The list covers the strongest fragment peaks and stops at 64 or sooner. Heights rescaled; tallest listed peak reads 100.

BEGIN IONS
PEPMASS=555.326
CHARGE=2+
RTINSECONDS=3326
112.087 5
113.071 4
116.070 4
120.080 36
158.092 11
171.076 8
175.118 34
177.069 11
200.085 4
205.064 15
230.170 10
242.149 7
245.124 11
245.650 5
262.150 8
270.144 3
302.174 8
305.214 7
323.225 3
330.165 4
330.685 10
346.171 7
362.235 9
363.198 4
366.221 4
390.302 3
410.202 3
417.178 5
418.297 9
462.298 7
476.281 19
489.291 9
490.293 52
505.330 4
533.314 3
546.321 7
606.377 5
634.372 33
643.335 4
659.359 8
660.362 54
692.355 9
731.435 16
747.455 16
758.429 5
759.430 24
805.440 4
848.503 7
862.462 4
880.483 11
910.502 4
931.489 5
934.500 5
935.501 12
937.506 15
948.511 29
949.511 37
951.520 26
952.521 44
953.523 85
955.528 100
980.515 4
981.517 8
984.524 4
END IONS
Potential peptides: {"(+304.21)-LSELTSR": 0.99}
Modifications: a TMTpro tag on the N-terminus | Intensity explained: 22% | Bonds covered: 6 of 6 | Species: Homo sapiens | Measured neutral mass: 1108.637 Da | Order taken from the database: none
Annotation:
| m/z | ion |
|---|---|
| 112.087 | immonium R-NH3 |
| 158.092 | y1-NH3 |
| 175.118 | y1 |
| 245.124 | y2-NH3 |
| 262.150 | y2 |
| 305.214 | cleaved tag |
| 330.165 | internal SEL |
| 346.171 | y3-NH3 |
| 363.198 | y3 |
| 390.302 | a1 |
| 418.297 | b1 |
| 476.281 | y4 |
| 505.330 | b2 |
| 546.321 | precursor-H2O++ |
| 606.377 | a3 |
| 634.372 | b3 |
| 692.355 | y6 |
| 747.455 | b4 |
| 848.503 | b5 |

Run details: Source organism: Homo sapiens. Protease used: trypsin. Instrument used: Orbitrap Exploris 480. Fragmentation used: HCD.